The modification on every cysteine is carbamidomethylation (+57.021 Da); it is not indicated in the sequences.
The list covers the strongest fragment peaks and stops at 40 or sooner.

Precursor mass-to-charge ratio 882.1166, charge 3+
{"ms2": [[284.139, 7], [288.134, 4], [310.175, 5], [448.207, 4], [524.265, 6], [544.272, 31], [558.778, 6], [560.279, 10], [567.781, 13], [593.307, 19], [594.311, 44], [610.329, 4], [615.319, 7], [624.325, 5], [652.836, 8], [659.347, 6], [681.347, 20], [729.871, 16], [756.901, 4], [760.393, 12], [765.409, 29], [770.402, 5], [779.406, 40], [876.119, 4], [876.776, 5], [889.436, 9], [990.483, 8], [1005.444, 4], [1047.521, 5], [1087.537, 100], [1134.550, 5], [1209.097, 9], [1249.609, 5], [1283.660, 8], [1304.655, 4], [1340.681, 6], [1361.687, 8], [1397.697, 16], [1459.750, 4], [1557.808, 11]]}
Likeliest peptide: KVGTFFTEHSLGGPVPTETVAENAR
Confidence: 99%
Mods: none | Chemical formula: C117H182N32O38 | Calculated monoisotopic mass: 2643.3293 Da | Precursor mass error: -0.5 ppm | Backbone bonds with an ion: 13 of 24 | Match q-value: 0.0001 | From protein: Uncharacterized protein (PSYICH_LOCUS665, A0A9P0CKB1) | Protein positions: 339-363 | Residues whose order the peaks leave open: K1-V2, G3-H9, A21-R25
Fragment annotation: 560.279 [y5], 659.347 [y6], 760.393 [y7], 889.436 [y8], 990.483 [y9], 1087.537 [y10], 544.272 [y10++], 1283.660 [y12], 1340.681 [y13], 1397.697 [y14], 1209.097 [y23++], 1047.521 [b9], 524.265 [b9++], 1134.550 [b10], 567.781 [b10++], 624.325 [b11++], 1304.655 [b12], 652.836 [b12++], 1361.687 [b13], 681.347 [b13++], 729.871 [b14++], 1557.808 [b15], 779.406 [b15++], 1249.609 [y24-H2O++], 558.778 [b10-H2O++], 615.319 [b11-H2O++], 770.402 [b15-H2O++], 876.119 [precursor-H2O+++]

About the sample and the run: Sampled organism(s): Psylliodes chrysocephalus. Recorded for this sample: material: whole body, adult females (pool of 4). The protease here was trypsin. The fragmentation method was HCD, and the measurements were made on Q Exactive.